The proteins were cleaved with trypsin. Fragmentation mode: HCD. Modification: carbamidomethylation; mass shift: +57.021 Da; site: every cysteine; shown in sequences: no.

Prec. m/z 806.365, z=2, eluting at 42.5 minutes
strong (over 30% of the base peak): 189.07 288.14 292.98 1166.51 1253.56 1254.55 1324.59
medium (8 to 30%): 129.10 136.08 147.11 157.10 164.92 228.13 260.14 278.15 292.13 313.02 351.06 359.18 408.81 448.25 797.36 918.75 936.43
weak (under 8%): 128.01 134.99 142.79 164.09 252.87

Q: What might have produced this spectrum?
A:
  MGVASTEEETQ(+0.98)AVMK 99%

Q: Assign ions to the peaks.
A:
129.10  y1-18
147.11  y1
157.10  internal GV
189.07  b2
228.13  internal GVA
260.14  a3
278.15  y2
288.14  b3
359.18  b4
448.25  y4
797.36  precursor-18^2
936.43  y8
1166.51  y10
1253.56  y11
1324.59  y12